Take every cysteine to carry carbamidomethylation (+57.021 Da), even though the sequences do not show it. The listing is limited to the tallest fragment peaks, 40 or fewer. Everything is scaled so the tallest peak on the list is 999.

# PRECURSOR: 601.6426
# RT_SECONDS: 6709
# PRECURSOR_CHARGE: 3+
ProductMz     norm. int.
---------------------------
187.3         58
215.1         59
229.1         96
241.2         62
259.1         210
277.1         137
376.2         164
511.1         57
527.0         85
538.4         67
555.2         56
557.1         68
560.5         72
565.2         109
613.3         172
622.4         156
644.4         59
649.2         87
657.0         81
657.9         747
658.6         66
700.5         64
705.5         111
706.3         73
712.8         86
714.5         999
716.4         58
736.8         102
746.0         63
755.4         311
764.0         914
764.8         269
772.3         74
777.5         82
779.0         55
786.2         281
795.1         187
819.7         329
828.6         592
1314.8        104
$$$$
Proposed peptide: DVVNTIENTTRALVEE, very likely
Modifications: none
Chemical formula: C75H127N21O30
Share of listed intensity explained: 78%
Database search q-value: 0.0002
Protein: Methionine aminopeptidase 2 (fma2, O60085)
Location: 143-158
Measured neutral mass: 1801.906 Da
Order taken from the database: D1-V2, V3-T10
Assigned peaks:
714.5: b13++
764.0: b14++
657.9: b12++
828.6: b15++
819.7: b15-H2O++
755.4: b14-H2O++ or b14-NH3++
786.2: y14-H2O++
259.1: y2-H2O
795.1: y14++
613.3: b11-H2O++
376.2: y3
622.4: b11++
277.1: y2
705.5: b13-H2O++
1314.8: b12
736.8: y13-H2O++ or y13-NH3++
560.5: y5
215.1: b2
187.3: a2
716.4: y6

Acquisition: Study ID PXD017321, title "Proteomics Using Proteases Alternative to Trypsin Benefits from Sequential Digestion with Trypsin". Sampled organism(s): Schizosaccharomyces pombe OY26. Sample details: strain: oy26; material: whole cell lysate; extract: in-gel digest with AspN. enzyme=Asp-N. Fragmentation by CID; spectra measured on LTQ Orbitrap Elite. Low-resolution MS/MS; allow 0.5 m/z on fragment masses.